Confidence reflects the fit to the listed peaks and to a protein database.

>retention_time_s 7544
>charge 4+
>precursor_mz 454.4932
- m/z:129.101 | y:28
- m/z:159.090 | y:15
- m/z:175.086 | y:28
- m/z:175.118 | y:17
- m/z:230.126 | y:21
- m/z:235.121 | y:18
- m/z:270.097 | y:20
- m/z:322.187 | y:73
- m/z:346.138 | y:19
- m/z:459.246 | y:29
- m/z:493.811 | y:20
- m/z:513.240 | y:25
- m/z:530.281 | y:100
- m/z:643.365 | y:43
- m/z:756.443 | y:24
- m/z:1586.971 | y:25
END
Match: KFWPHDFTLLAHFR (confidence 0.90)
Elemental formula: C90H123N23O18; Monoisotopic mass: 1813.9416 Da; Matched intensity: 64%; Bond coverage: 6 of 13; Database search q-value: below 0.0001; Measured neutral mass: 1813.944 Da
Peak annotations: 175.12 -> y1 | 322.19 -> y2 | 459.25 -> y3 | 230.13 -> y3++ | 530.28 -> y4 | 643.37 -> y5 | 756.44 -> y6 | 159.09 -> imm(W)

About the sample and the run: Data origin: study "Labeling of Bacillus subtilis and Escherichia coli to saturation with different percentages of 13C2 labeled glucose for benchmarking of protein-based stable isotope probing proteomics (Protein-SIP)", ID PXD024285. Species in the dataset: Escherichia coli and Bacillus subtilis subsp. subtilis 6051-HGW. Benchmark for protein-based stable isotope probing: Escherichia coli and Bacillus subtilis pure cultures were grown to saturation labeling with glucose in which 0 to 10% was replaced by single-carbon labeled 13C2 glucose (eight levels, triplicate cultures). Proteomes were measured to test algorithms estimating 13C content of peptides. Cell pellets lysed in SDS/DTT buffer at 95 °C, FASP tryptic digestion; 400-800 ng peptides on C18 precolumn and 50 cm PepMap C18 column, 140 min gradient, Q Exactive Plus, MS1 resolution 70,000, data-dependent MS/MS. Conditions of this sample: strain: K12; material: cells; medium: M9 minimal medium with glucose; treatment: glucose-2-13C labeling; dose: 0% 13C2 glucose (natural abundance). Digested with trypsin. How were the spectra acquired? On Q Exactive Plus, using HCD.